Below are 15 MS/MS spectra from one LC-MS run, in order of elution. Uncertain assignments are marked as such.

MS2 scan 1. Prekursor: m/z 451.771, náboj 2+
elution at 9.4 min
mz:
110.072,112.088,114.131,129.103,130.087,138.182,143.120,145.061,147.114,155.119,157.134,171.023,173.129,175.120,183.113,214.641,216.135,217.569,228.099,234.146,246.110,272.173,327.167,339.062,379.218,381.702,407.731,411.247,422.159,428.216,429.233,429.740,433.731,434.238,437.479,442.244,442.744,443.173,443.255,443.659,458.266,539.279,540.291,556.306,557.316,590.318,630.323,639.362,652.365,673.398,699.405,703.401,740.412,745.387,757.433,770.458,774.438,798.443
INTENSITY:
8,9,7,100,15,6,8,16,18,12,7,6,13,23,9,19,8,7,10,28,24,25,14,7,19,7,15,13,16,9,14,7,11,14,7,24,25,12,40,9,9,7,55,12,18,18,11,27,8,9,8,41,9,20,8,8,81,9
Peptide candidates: {"KAIDQISK": "confident"}
Elemental formula: C39H71N11O13
Fragment assignments: 147.114 y1, 234.146 y2, 590.318 y5, 703.401 y6, 774.438 y7, 556.306 b5, 129.103 y1-H2O, 130.087 y1-NH3, 216.135 y2-H2O, 458.266 y4-NH3, 183.113 b2-NH3, 539.279 b5-NH3, 652.365 b6-NH3, 443.255 p-NH3^2, 428.216 int AIDQ

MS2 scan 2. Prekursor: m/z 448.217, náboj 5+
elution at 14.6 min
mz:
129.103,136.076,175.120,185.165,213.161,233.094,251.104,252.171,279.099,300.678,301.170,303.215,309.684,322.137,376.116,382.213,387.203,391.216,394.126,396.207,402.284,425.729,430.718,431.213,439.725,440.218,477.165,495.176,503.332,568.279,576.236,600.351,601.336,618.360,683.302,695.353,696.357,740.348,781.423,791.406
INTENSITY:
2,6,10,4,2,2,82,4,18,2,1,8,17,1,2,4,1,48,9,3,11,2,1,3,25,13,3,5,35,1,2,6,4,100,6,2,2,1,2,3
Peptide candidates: not identified

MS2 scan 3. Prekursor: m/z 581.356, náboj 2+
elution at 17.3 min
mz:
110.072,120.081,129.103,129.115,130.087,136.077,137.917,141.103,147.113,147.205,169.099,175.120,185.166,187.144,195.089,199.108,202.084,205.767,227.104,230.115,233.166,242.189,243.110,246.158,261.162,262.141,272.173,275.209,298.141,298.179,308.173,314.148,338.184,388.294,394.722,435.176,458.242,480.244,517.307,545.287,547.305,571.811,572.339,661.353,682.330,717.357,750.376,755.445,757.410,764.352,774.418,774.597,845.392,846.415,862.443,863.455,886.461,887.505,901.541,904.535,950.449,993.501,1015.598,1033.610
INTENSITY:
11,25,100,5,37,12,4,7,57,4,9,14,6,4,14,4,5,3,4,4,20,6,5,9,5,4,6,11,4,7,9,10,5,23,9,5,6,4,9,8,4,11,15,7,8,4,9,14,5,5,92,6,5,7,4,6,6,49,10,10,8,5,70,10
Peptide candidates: {"FLIREDLKK": "possible"}
Fragment assignments: 147.113 y1, 275.209 y2, 388.294 y3, 261.162 b2, 774.418 b6, 887.505 b7, 1015.598 b8, 129.103 y1-H2O, 130.087 y1-NH3, 308.173 y5-NH3^2, 233.166 a2, 242.189 int LK, 120.081 immonium F, 129.115 immonium R

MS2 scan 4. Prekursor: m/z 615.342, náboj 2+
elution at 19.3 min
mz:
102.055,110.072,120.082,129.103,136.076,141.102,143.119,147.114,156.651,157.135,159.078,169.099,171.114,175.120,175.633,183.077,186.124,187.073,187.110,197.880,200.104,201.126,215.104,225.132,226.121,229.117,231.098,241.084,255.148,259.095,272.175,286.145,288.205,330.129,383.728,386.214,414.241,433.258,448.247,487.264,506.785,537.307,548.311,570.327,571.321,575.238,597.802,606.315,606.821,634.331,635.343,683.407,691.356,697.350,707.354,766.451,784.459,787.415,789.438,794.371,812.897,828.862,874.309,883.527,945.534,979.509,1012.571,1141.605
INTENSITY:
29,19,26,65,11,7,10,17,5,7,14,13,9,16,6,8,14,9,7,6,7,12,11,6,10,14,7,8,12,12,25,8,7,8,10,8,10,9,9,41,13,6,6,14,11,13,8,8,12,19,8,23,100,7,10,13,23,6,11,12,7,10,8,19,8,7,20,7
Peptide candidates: no confident match

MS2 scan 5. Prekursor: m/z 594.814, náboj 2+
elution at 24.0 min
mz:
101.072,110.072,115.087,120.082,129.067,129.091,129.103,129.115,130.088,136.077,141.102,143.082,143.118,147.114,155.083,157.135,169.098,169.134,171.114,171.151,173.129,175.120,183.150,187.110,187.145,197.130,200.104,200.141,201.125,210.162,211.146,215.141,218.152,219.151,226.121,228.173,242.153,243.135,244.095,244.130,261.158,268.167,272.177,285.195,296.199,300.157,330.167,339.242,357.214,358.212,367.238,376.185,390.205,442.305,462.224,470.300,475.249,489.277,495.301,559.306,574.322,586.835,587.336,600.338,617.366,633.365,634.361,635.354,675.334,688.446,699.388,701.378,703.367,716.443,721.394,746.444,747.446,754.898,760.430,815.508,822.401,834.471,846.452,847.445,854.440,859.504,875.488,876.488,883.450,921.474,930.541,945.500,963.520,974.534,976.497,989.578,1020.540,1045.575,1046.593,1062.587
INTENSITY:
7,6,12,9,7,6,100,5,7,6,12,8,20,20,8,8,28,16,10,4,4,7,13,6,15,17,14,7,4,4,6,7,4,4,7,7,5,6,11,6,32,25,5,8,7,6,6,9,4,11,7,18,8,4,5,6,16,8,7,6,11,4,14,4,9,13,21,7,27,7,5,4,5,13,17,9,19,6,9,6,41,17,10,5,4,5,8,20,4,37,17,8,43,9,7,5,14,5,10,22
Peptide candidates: {"APVVFGGVDEAK": "probable"}
Elemental formula: C54H85N13O17
Fragment assignments: 147.114 y1, 218.152 y2, 462.224 y4, 675.334 y7, 822.401 y8, 921.474 y9, 1020.540 y10, 559.306 y11^2, 169.098 b2, 268.167 b3, 367.238 b4, 129.103 y1-H2O, 130.088 y1-NH3, 200.141 y2-H2O, 201.125 y2-NH3, 330.167 y3-NH3, 141.102 a2, 339.242 a4, 296.199 int PVV, 120.082 immonium F
Looks chimeric with: AAGLELGTTGGIK [z=2] - 143.082 b2, 200.104 b3, 633.365 y7, 746.444 y8, 875.488 y9

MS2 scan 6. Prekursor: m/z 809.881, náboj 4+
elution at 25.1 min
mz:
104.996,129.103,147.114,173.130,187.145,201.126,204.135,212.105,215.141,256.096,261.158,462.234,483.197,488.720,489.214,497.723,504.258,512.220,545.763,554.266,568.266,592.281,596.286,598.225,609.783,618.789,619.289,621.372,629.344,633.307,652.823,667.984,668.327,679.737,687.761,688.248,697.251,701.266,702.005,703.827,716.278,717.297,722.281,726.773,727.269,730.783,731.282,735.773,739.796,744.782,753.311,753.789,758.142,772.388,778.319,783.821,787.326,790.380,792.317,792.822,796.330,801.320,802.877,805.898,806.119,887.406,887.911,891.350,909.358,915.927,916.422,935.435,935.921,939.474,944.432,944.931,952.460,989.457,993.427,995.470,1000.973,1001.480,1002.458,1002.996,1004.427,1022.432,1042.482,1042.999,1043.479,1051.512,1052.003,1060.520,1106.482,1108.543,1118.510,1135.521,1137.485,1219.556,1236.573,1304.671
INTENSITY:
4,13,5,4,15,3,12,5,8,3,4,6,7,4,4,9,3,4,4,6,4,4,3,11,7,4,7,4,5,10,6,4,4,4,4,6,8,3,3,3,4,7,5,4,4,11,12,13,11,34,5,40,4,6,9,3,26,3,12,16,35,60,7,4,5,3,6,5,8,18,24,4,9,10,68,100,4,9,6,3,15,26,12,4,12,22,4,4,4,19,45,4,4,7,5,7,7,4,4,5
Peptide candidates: unidentified

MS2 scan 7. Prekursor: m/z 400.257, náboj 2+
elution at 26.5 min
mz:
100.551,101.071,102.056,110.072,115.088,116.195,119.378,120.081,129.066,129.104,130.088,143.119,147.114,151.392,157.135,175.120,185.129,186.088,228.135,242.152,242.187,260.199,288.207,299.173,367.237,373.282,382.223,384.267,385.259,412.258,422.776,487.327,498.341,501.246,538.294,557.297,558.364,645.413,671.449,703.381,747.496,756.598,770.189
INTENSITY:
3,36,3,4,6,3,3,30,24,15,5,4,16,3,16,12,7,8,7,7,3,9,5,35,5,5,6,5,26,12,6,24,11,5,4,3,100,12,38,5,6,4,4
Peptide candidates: {"GAIANLLK": "confident"}
Elemental formula: C36H66N10O10
Fragment assignments: 147.114 y1, 260.199 y2, 373.282 y3, 487.327 y4, 558.364 y5, 671.449 y6, 129.066 b2, 242.152 b3, 129.104 y1-H2O, 130.088 y1-NH3, 242.187 y2-H2O, 101.071 a2, 157.135 int AI-CO, 185.129 int AI, 186.088 int AN, 228.135 int NL, 299.173 int IAN, 412.258 int IANL

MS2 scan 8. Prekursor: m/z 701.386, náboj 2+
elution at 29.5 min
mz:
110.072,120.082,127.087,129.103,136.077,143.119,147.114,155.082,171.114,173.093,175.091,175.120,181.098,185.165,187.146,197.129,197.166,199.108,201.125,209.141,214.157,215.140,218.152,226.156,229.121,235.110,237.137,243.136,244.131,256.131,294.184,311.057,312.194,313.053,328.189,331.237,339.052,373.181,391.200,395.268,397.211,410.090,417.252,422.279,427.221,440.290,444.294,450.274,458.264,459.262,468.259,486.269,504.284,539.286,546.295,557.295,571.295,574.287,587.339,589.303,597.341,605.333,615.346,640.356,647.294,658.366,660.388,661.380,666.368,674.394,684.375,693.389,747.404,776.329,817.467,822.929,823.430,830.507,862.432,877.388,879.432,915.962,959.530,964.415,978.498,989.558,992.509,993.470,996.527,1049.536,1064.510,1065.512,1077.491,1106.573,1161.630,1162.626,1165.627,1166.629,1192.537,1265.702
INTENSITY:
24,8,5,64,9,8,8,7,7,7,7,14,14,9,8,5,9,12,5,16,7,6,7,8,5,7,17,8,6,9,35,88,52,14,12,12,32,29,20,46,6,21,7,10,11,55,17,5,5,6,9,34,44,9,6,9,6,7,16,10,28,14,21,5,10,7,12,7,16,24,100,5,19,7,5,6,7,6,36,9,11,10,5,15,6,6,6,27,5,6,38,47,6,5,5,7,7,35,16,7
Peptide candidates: no reliable match

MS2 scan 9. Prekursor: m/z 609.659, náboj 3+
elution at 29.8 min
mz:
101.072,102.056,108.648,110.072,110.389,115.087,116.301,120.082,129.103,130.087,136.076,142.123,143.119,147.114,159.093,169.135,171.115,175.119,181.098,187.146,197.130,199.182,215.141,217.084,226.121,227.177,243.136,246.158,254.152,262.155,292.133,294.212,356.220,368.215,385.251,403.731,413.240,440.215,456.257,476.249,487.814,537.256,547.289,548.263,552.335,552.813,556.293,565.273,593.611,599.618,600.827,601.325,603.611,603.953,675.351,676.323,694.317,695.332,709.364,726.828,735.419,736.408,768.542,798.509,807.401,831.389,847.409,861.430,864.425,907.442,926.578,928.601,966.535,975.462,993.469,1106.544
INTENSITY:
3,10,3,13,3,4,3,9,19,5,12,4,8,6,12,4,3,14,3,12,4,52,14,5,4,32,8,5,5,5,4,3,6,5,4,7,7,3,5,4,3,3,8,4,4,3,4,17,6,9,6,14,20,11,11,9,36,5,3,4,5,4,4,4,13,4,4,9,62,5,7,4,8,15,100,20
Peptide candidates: {"RDLAPVTAAAWQAVDSR": "likely"}
Fragment assignments: 175.119 y1, 262.155 y2, 476.249 y4, 547.289 y5, 675.351 y6, 861.430 y7, 456.257 b4, 966.535 b10, 735.419 b7-H2O, 736.408 b7-NH3, 368.215 b7-H2O^2, 403.731 b8-H2O^2, 101.072 immonium Q, 159.093 immonium W
Looks chimeric with: ILEGIEENFR [z=2] - 227.177 b2, 356.220 b3, 413.240 b4, 565.273 y4, 694.317 y5, 807.401 y6, 864.425 y7, 993.469 y8

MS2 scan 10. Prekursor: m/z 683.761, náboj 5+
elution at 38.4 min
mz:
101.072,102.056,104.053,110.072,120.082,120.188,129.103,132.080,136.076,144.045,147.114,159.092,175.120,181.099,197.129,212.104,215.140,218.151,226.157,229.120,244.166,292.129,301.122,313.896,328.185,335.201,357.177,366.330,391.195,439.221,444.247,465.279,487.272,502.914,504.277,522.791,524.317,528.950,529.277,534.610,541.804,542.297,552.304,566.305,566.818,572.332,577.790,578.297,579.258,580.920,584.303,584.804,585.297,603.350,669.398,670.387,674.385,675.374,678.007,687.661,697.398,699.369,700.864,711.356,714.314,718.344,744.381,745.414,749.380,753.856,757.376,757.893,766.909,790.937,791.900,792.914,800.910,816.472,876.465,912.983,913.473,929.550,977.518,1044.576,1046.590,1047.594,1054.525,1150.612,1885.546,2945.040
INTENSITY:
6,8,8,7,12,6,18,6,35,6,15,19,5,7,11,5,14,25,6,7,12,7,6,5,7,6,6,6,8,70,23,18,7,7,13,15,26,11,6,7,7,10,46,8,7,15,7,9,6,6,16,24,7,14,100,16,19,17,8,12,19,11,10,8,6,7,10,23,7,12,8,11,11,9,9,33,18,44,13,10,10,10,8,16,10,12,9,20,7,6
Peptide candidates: unidentified
Some peaks fit a peptide that may have been co-isolated: NEWANNVGGETMAAVIESR [z=3] - 175.120 y1, 391.195 y3, 504.277 y4, 603.350 y5, 674.385 y6, 876.465 y8

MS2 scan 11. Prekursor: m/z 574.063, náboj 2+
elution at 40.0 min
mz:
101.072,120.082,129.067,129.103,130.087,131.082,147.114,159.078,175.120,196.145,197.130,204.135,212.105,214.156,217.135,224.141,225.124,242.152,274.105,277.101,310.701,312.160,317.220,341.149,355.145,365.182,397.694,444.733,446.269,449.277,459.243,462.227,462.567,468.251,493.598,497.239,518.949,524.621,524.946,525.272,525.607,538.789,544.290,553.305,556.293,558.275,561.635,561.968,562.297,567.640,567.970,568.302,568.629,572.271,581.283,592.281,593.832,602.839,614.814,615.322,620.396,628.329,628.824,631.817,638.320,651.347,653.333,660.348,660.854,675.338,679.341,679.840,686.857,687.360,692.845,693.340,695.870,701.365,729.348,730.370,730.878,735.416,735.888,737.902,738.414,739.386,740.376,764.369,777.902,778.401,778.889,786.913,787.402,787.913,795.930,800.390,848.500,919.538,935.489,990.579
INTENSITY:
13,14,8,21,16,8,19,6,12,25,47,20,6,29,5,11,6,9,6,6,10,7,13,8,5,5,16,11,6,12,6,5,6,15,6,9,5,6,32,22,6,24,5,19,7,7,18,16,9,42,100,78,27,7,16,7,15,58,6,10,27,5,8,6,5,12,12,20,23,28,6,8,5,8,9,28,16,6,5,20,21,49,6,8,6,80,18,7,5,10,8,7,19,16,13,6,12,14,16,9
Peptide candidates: unassigned
Some peaks fit a peptide that may have been co-isolated: FPNEAGLAAIDGLFKR [z=3] - 175.120 y1, 735.416 y6, 800.390 b8, 848.500 y7, 919.538 y8, 990.579 y9

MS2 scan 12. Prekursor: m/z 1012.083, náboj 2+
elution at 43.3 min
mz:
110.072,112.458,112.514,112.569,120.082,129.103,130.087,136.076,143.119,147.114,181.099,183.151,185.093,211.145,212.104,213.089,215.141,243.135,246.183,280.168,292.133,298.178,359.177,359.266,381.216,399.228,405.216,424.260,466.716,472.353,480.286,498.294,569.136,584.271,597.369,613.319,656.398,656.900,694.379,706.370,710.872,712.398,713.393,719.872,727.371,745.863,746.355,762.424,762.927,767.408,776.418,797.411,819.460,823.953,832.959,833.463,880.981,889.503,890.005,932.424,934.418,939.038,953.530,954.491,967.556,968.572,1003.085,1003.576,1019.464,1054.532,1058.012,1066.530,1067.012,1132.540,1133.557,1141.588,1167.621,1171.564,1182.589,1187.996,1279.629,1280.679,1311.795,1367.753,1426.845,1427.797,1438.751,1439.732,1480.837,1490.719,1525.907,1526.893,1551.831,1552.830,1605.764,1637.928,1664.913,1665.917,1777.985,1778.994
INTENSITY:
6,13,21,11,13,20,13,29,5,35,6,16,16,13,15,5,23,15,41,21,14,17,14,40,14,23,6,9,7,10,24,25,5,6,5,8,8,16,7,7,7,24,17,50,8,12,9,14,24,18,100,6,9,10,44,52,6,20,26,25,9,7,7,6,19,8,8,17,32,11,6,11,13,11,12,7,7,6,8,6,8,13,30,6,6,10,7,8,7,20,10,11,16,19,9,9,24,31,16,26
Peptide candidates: unknown

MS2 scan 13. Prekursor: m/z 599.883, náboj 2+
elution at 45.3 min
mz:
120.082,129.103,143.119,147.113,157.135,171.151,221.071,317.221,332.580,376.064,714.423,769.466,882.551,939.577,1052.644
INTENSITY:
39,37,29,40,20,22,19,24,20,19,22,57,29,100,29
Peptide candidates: {"RSVLEALLGIK": "probable"}
Elemental formula: C54H99N15O15
Fragment assignments: 147.113 y1, 317.221 y3, 769.466 b7, 882.551 b8, 939.577 b9, 1052.644 b10, 129.103 y1-H2O

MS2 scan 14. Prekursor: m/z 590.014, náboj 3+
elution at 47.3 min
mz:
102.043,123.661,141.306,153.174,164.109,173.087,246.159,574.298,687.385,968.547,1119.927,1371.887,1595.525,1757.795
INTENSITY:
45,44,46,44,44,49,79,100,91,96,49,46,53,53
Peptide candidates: {"ATGRLDGLLALLAAADAR": "possible"}
Fragment assignments: 246.159 y2, 574.298 y6, 687.385 y7, 968.547 b10

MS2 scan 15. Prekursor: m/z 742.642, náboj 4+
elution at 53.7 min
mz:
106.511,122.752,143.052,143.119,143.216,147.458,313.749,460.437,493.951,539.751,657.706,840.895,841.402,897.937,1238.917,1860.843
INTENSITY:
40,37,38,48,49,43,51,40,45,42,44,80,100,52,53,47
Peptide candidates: no peptide assigned

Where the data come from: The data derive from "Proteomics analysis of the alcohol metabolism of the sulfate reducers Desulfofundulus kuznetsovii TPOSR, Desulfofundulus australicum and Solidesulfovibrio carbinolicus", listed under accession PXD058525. The sample: material: cells; genotype: wild type; treatment: electron donor: methanol; dose: 20 mM; medium: sulfate basal medium with cobalt and vitamin B12; time: mid-exponential phase. Enzyme used for proteolysis: trypsin. Mass spectrometer: Orbitrap Exploris 480. Fragmentation method: HCD.